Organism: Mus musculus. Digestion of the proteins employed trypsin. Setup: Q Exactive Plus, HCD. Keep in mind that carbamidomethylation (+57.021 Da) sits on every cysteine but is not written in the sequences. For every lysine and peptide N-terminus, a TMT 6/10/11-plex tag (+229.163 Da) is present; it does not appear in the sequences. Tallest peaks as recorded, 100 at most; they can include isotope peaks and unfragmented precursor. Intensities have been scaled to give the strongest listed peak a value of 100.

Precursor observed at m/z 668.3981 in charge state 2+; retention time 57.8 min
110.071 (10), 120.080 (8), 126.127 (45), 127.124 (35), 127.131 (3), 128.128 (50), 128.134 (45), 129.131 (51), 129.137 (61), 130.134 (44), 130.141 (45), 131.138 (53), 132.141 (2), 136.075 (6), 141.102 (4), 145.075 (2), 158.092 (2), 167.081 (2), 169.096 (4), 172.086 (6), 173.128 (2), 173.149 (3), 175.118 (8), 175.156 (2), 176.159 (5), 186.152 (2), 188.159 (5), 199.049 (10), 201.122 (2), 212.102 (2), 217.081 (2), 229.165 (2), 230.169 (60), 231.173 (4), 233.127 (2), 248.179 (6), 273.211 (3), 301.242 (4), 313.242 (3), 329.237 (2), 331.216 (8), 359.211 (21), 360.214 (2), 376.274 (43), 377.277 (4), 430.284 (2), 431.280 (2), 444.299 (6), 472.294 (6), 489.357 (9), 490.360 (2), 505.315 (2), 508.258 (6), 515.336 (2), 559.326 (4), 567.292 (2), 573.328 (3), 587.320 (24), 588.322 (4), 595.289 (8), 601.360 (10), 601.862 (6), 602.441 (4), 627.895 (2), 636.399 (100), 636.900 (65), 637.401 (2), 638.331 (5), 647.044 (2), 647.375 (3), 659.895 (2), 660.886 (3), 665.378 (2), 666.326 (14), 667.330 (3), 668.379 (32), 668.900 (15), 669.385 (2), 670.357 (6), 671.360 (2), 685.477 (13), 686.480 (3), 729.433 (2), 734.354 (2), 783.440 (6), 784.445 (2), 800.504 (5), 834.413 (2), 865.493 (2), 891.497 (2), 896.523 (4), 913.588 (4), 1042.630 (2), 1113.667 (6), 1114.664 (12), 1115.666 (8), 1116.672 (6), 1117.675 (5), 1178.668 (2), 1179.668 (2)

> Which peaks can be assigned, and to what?
y1	376.274
y2	489.357
y3	602.441
b1	359.211
b2	472.294
b3	587.320
b4	734.354
y4-CH4SO	685.477
y5-CH4SO	800.504
y6-CH4SO	913.588
b4-CH4SO	670.357
b5-CH4SO	783.440
b6-CH4SO	896.523
a1	331.216
a2	444.299
a3	559.326
prec-CH4SO(2+)	636.399
cleaved tag	230.169
reporter ion	126.127
reporter ion	127.124
reporter ion	127.131
reporter ion	128.128
reporter ion	128.134
reporter ion	129.131
reporter ion	129.137
reporter ion	130.134
reporter ion	130.141
reporter ion	131.138
reporter ion iso1	132.141
cleaved tag iso1	231.173
b1 iso1	360.214
y1 iso1	377.277
y2 iso1	490.360
b3 iso1	588.322
prec-CH4SO(2+) iso1	636.900
prec-CH4SO(2+) iso2	637.401
b4-CH4SO iso1	671.360
y4-CH4SO iso1	686.480
b5-CH4SO iso1	784.445

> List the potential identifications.
EIDM[+15.9949]LLK (prob. 99%)

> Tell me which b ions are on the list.
b1, b2, b3 and b4.

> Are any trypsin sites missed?
None present.